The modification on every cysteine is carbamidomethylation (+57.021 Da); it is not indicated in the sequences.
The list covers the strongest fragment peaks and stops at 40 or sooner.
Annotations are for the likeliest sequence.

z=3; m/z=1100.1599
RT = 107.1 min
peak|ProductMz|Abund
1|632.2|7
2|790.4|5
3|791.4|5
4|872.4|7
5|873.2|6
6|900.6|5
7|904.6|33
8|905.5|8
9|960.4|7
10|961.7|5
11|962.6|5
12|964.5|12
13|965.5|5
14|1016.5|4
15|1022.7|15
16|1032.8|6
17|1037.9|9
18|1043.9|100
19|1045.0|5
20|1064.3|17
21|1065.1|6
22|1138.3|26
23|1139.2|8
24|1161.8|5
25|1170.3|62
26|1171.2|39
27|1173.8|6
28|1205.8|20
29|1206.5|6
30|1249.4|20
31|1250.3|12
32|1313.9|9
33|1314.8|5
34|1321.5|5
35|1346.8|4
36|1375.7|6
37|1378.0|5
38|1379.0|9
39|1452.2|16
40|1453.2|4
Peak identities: 904.6 = y15++, 960.4 = b9, 964.5 = y8, 965.5 = y8 isotope, 1043.9 = y27+++, 1064.3 = y18++, 1170.3 = y20++, 1205.8 = y21++, 1249.4 = y22++, 1313.9 = y23++, 1378.0 = y24++
Candidates, best first:
1. GLPEFEESAPDGFDPENPYKDPVAM[+15.9949]VEM[+15.9949]R (0.90)
Modified residues: oxidation on M25 and oxidation on M28
Calculated monoisotopic mass: 3297.4482 Da
Mass error: +2.9 ppm
Matched intensity: 54%
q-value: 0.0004
Precursor neutral mass: 3297.458 Da
Order taken from the database: G1-L2, P3-F5, P10-D11, G12-D14, P15-D21, P22-R29

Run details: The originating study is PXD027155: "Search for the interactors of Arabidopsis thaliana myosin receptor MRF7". The sample analysed here came from Arabidopsis thaliana. Recorded for this sample: strain: Col-0; material: whole seedlings; genotype: overexpression of GFP-MRF7; treatment: GFP-Trap pull-down; time: 2 weeks; medium: half-strength MS agar; extract: GFP-Trap co-immunoprecipitate, in-gel trypsin digest. Peptides were generated by digestion with trypsin. The peptide ions were fragmented by CID; the mass spectrometer was LTQ Orbitrap Velos. Low-resolution MS/MS; allow 0.5 m/z on fragment masses.